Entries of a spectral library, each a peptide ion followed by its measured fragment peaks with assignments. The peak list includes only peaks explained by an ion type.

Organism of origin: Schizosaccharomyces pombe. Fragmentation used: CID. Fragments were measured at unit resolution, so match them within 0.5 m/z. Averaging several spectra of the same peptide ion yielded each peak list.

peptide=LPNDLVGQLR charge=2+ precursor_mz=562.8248
[288.2]=5 <y2>,
[343.2]=6 <y6^2+>,
[416.3]=5 <y3>,
[423.3]=6 <b4-NH3>,
[440.2]=20 <b4>,
[441.2]=4 <b4 13C>,
[473.3]=75 <y4>,
[474.3]=11 <y4 13C>,
[506.4]=100 <y9^2+>,
[536.3]=14 <b5-NH3>,
[572.4]=34 <y5>,
[573.4]=7 <y5 13C>,
[624.4]=4 <a6>,
[634.4]=4 <b6-H2O>,
[652.3]=12 <b6>,
[653.3]=4 <b6 13C>,
[685.4]=28 <y6>,
[686.5]=6 <y6 13C>,
[800.5]=16 <y7>,
[801.4]=5 <y7 13C>,
[837.4]=3 <b8>,
[914.5]=27 <y8>,
[915.5]=8 <y8 13C>,
[1011.5]=4 <y9>
Certainty: 99%

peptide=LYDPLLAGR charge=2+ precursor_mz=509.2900
[175.1]=3 <y1>,
[232.2]=6 <y2>,
[249.1]=22 <a2>,
[277.2]=18 <b2>,
[303.2]=9 <y3>,
[371.3]=10 <y7^2+>,
[392.2]=29 <b3>,
[393.3]=3 <b3 13C>,
[416.3]=6 <y4>,
[500.1]=13 <parent-H2O^2+>,
[602.4]=4 <b5>,
[603.4]=2 <b5 13C>,
[626.4]=65 <y6>,
[627.5]=8 <y6 13C>,
[715.4]=8 <b6>,
[716.4]=2 <b6 13C>,
[741.4]=100 <y7>,
[742.5]=13 <y7 13C>,
[786.4]=9 <b7>,
[787.5]=2 <b7 13C>,
[904.5]=3 <y8>
Certainty: 99%

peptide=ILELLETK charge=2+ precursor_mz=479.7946
[199.2]=14 <a2>,
[227.2]=17 <b2>,
[248.2]=5 <y2>,
[356.2]=5 <b3>,
[359.2]=3 <y3-H2O>,
[377.3]=5 <y3>,
[469.4]=6 <b4>,
[490.4]=6 <y4>,
[582.4]=4 <b5>,
[603.4]=16 <y5>,
[604.4]=2 <y5 13C>,
[711.4]=5 <b6>,
[714.4]=5 <y6-H2O>,
[732.4]=100 <y6>,
[733.4]=11 <y6 13C>,
[812.5]=1 <b7>,
[845.5]=7 <y7>
Certainty: 99%

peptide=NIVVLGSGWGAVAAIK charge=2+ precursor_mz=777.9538
[260.2]=11 <y2>,
[327.2]=16 <b3>,
[331.3]=14 <y3>,
[402.4]=20 <y4>,
[426.3]=16 <b4>,
[501.4]=14 <y5>,
[522.3]=11 <b5-NH3>,
[539.4]=22 <b5>,
[572.4]=18 <y6>,
[579.3]=11 <b6-NH3>,
[596.3]=12 <b6>,
[629.5]=45 <y7>,
[655.3]=11 <a7 or y14-H2O^2+>,
[664.6]=21 <y14^2+>,
[683.4]=18 <b7>,
[722.5]=22 <b8-H2O>,
[740.5]=16 <b8>,
[815.6]=41 <y8>,
[872.5]=46 <y9>,
[873.6]=16 <y9 13C>,
[908.4]=13 <b9-H2O>,
[926.5]=31 <b9>,
[927.5]=13 <b9 13C>,
[959.5]=42 <y10>,
[960.6]=18 <y10 13C>,
[983.7]=14 <b10>,
[998.6]=16 <y11-H2O>,
[1016.5]=100 <y11>,
[1017.5]=34 <y11 13C>,
[1054.4]=15 <b11>,
[1129.7]=38 <y12>,
[1130.6]=18 <y12 13C>,
[1135.7]=12 <b12-H2O>,
[1153.5]=34 <b12>,
[1154.7]=16 <b12 13C>,
[1224.7]=32 <b13>,
[1225.7]=14 <b13 13C>,
[1228.7]=21 <y13>,
[1229.8]=11 <y13 13C>,
[1295.6]=27 <b14>,
[1296.7]=13 <b14 13C>,
[1408.6]=70 <b15>,
[1409.6]=43 <b15 13C>
Certainty: 99%